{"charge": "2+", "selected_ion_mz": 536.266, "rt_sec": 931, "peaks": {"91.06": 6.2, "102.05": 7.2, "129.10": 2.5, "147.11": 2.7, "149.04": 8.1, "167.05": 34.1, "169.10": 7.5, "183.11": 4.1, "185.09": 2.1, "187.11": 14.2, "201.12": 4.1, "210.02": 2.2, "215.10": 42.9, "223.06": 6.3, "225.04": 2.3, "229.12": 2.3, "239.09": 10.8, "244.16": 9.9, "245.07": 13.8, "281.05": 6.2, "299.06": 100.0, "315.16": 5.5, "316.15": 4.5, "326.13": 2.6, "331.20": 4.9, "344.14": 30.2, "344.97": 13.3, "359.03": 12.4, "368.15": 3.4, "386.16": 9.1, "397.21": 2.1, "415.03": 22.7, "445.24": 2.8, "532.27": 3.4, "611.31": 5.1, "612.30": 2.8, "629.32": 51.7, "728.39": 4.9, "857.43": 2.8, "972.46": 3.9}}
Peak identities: y1+ (147.11); y2+ (244.16); y3+ (331.20); y4+ (445.24); y5+ (532.27); y6+ (629.32); y6++ (315.16); y7+ (728.39); y8+ (857.43); y9+ (972.46); b2+ (215.10); b3+ (344.14); y1-H2O+ (129.10); y6-H2O+ (611.31); y6-NH3+ (612.30); b3-H2O+ (326.13); a2+ (187.11); a3+ (316.15); internal PS (185.09); internal EV-CO (201.12); internal EV (229.12); internal DE (245.07); internal PSNS (386.16); immonium E (102.05)
Ranked matches:
* VDEVPSNSPK - confident
Formula: C45H74N12O18
Explained intensity: 49%
Backbone bonds with an ion: 9 of 9
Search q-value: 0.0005
Protein match: Uncharacterized protein (NITMOv2_0925, A0A0K2G915)
Taxon: Nitrospira moscoviensis
Measured neutral mass: 1070.517 Da
Residues whose order the peaks leave open: none

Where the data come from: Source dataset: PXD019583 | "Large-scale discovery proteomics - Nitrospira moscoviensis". The specimen is from Nitrospira moscoviensis. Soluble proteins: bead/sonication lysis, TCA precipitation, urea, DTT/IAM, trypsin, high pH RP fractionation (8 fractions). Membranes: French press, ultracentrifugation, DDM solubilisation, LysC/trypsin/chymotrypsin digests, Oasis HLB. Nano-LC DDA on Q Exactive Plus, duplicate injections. Sample conditions: run type: fraction series; strain: M-1; genome: NZ_CP011801.1; material: cells; medium: NOB mineral salts medium with nitrite; setting: membrane bioreactor, steady state; extract: soluble protein fraction, high pH reversed-phase fractionated; fraction: high pH fraction 1. Cleaved with trypsin.